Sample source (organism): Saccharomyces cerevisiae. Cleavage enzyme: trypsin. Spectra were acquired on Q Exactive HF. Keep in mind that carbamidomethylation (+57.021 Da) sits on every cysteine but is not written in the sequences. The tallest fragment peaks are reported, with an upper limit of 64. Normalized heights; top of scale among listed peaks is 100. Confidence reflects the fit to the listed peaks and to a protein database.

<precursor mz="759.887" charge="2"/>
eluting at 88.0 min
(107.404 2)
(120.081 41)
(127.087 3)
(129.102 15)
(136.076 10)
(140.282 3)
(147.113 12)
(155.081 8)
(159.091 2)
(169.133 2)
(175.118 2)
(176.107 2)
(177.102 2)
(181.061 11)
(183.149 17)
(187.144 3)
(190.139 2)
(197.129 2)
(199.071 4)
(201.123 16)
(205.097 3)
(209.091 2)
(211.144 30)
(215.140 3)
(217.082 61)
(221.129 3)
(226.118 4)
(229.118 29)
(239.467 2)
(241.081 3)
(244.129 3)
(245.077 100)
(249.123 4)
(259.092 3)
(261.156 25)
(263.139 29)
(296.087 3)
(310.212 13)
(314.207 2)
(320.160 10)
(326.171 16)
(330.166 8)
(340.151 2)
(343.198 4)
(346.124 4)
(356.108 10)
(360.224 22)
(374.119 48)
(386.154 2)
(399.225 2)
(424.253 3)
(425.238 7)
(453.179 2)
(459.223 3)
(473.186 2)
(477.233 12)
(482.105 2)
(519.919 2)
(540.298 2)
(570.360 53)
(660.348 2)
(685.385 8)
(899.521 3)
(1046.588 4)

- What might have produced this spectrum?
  {"DEEVFTLDPIVNK": 0.99}

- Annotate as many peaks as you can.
  F immonium 120.08; y(1)-18 129.10; y(1) 147.11; internal PI-28 183.15; internal TL-28 187.14; internal TL-18 197.13; internal EV-28 201.12; internal PI 211.14; internal TL 215.14; a(2) 217.08; internal FT-28 221.13; internal EV 229.12; internal EE-18 241.08; y(2)-17 244.13; b(2) 245.08; internal FT 249.12; internal EE 259.09; y(2) 261.16; internal PIV 310.21; internal LDP 326.17; internal TLD 330.17; y(6)^2 343.20; a(3) 346.12; b(3)-18 356.11; y(3) 360.22; b(3) 374.12; internal PIVN 424.25; internal DPIV 425.24; b(4) 473.19; internal EVFT 477.23; y(5) 570.36; y(6) 685.39; y(8) 899.52; y(9) 1046.59

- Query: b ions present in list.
  b2, b3 and b4.

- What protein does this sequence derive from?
  Cruciform DNA-recognizing protein 1 (CRP1, P38845), residues 361 to 373.